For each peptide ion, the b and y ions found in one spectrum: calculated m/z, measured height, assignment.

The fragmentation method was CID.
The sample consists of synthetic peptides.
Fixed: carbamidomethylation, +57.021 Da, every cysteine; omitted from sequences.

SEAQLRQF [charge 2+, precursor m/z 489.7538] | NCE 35
166.086 189 y1
217.082 783 b2
288.119 270 b3
294.145 270 y2
343.185 54 b6^2+
346.198 54 y5^2+
381.716 324 y6^2+
407.214 891 b7^2+
416.178 297 b4
446.238 162 y7^2+
450.246 810 y3
529.262 351 b5
563.330 567 y4
685.363 837 b6
691.389 486 y5
762.426 999 y6
813.421 459 b7

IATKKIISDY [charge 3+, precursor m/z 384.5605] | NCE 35
182.081 120 y1
185.128 30 b2
297.108 10 y2
369.705 180 y6^2+
484.277 230 y8^2+
485.800 999 b9^2+
497.224 30 y4
519.795 440 y9^2+

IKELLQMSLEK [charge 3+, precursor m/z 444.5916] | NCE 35
147.113 77 y1
242.186 230 b2
276.155 154 y2
299.202 230 b5^2+
304.160 77 y5^2+
363.231 615 b6^2+
368.189 307 y6^2+
389.239 230 y3
424.731 154 y7^2+
428.752 154 b7^2+
476.271 615 y4
484.313 154 b4
545.794 154 y9^2+
597.397 384 b5
607.312 999 y5
609.842 461 y10^2+
725.456 154 b6
735.371 384 y6

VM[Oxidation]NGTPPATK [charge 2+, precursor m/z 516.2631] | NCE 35
247.111 210 b2
248.160 50 y2
319.198 30 y3
361.154 70 b3
416.250 80 y4
418.175 60 b4
466.729 230 y9^2+
614.351 120 y6
671.372 180 y7
784.366 40 b8
785.415 999 y8
885.413 30 b9

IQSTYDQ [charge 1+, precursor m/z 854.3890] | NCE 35
262.103 40 y2
329.182 40 b3
425.167 80 y3
430.230 80 b4
526.214 100 y4
593.293 300 b5
613.246 669 y5
708.320 999 b6
741.305 130 y6

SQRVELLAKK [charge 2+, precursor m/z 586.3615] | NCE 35
275.208 110 y2
286.710 20 y5^2+
346.245 70 y3
351.231 10 y6^2+
357.201 30 b6^2+
372.199 40 b3
400.766 20 y7^2+
449.261 60 b8^2+
459.329 80 y4
471.267 40 b4
478.816 30 y8^2+
513.309 110 b9^2+
542.846 50 y9^2+
572.413 170 y5
600.310 170 b5
701.456 40 y6
713.394 150 b6
800.524 50 y7
826.478 579 b7
897.515 999 b8
1025.610 619 b9

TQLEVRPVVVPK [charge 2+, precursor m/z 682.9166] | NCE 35
230.114 30 b2
244.166 260 y2
343.234 50 y3
412.735 10 b7^2+
442.302 20 y4
447.300 20 y8^2+
462.269 40 b8^2+
472.240 40 b4
511.803 60 b9^2+
541.371 20 y5
561.338 40 b10^2+
568.364 60 y10^2+
571.309 20 b5
609.864 30 b11^2+
632.393 30 y11^2+
638.424 50 y6
727.410 40 b6
794.525 50 y7
824.462 20 b7
893.593 70 y8
923.531 50 b8
1022.599 200 b9
1121.668 999 b10
1135.720 60 y10

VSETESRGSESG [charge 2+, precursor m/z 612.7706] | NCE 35
187.108 30 b2
292.114 30 y3
296.638 20 y6^2+
316.150 30 b3
379.146 20 y4
417.198 90 b4
423.701 20 b8^2+
436.167 100 y5
455.199 30 y9^2+
467.217 70 b9^2+
519.720 260 y10^2+
531.739 509 b10^2+
546.241 180 b5
563.236 270 y11^2+
575.255 999 b11^2+
592.269 110 y6
633.273 30 b6
679.301 370 y7
789.374 250 b7
808.343 250 y8
846.395 100 b8
909.391 529 y9
933.427 330 b9
1038.433 300 y10
1062.470 569 b10
1125.465 80 y11

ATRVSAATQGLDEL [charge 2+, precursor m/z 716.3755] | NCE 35
261.145 45 y2
329.193 123 b3
376.171 112 y3
428.262 146 b4
443.741 34 b9^2+
472.251 34 b10^2+
489.255 45 y4
515.294 247 b5
528.793 101 b11^2+
546.277 258 y5
586.331 595 b6
630.333 79 y12^2+
650.828 876 b13^2+
657.368 999 b7
674.336 370 y6
680.857 258 y13^2+
758.416 471 b8
775.383 460 y7
846.420 270 y8
886.474 741 b9
917.457 146 y9
943.496 123 b10
1004.490 146 y10
1056.580 651 b11
1103.558 90 y11
1171.607 303 b12
1300.649 22 b13

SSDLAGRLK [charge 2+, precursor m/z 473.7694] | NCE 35
147.113 120 y1
175.071 60 b2
260.197 70 y2
272.682 30 y5^2+
290.098 480 b3
329.224 350 y6^2+
344.175 30 b7^2+
386.737 440 y7^2+
400.717 40 b8^2+
403.182 160 b4
416.298 370 y3
430.253 200 y8^2+
531.241 10 b6
544.357 999 y5
657.441 350 y6
687.342 130 b7
772.468 200 y7
800.426 260 b8

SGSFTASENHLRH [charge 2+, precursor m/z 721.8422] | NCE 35
232.093 25 b3
312.178 123 y2
425.262 234 y3
480.209 86 b5
532.765 271 y9^2+
551.246 62 b6
562.321 333 y4
606.299 136 y10^2+
638.278 25 b7
644.307 999 b12^2+
649.815 173 y11^2+
676.364 247 y5
678.326 49 y12^2+
767.321 25 b8
805.406 148 y6
881.364 25 b9
892.438 518 y7
963.476 456 y8
1018.422 185 b10
1064.523 160 y9
1131.506 86 b11
1211.592 12 y10
1287.608 419 b12

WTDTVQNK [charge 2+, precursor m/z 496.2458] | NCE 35
261.156 245 y2
288.134 265 b2
389.214 285 y3
403.161 61 b3
488.283 489 y4
589.330 163 y5
603.277 61 b5
704.357 999 y6
731.336 41 b6
805.405 224 y7
845.379 41 b7

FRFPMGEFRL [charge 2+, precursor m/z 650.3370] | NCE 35
288.203 40 y2
304.177 260 b2
425.218 40 y7^2+
433.205 30 b7^2+
435.271 819 y3
451.245 90 b3
498.752 60 y8^2+
506.739 30 b8^2+
564.314 30 y4
576.803 110 y9^2+
584.790 519 b9^2+
621.336 110 y5
679.338 70 b5
736.360 110 b6
752.376 30 y6
849.429 380 y7
865.403 999 b7
996.497 340 y8
1012.471 80 b8